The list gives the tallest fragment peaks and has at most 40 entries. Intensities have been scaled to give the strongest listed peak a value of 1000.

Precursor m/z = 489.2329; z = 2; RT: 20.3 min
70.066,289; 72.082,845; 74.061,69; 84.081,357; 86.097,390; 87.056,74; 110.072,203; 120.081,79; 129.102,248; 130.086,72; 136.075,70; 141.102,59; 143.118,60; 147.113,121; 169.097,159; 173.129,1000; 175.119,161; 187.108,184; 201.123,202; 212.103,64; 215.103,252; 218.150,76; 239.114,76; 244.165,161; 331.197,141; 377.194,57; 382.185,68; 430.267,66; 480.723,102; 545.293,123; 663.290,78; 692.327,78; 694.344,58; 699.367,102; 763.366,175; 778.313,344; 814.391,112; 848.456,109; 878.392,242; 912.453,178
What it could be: {"VDAM(ox)DVSPK": "secure, 99%"}
PTMs: oxidation on M4 | Formula: C40H68N10O16S | Mass error: -2.4 ppm | Matched intensity: 51% | Neutral mass: 976.451 Da | Order taken from the database: none
Peak annotations:
  72.08 imm(V)
  84.08 imm(K-NH3)
  70.07 imm(P)
  215.10 b2+
  129.10 y1-H2O+
  878.39 y8+
  187.11 a2+
  763.37 y7+
  244.17 y2+
  331.20 y3+
  545.29 y5+
  147.11 y1+
  814.39 y8-CH4SO+
  699.37 y7-CH4SO+
  480.72 precursor-NH3++
  692.33 y6+
  130.09 y1-NH3+
  382.19 y7++
  430.27 y4+

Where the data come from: Sample from Methylocystis hydrogenophila. Recorded for this sample: strain: SC2; material: cells. Proteins were cut into peptides with trypsin. MS used: Q Exactive.